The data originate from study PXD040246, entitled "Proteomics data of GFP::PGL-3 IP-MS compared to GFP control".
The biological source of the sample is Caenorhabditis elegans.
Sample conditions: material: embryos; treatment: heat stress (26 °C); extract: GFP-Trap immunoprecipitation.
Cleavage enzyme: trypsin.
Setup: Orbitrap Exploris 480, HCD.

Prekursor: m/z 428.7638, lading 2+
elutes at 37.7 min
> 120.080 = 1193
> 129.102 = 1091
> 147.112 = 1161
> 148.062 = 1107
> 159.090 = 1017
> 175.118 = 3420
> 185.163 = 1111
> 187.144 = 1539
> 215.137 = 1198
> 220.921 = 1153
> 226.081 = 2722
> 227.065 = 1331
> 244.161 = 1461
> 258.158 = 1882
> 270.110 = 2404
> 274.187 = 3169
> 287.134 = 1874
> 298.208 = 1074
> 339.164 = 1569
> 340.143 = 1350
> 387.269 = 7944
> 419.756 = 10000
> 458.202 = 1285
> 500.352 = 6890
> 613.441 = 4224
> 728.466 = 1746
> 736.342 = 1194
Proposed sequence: QDLLLVR
Certainty: 0.90
Monoisotopic mass: 855.5178 Da
Intensity explained: 65%
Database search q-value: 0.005
Source protein: Coiled-coil and C2 domain-containing protein 1-like (ccct-1, Q9U2M8)
Measured neutral mass: 855.513 Da
Fragment annotation:
* 175.12 = y1 +R
* 274.19 = y2 +V
* 387.27 = y3 +L
* 500.35 = y4 +L
* 613.44 = y5 +L
* 728.47 = y6 +D
* 226.08 = b2-H2O
* 227.07 = b2-NH3
* 339.16 = b3-H2O
* 419.76 = precursor-H2O++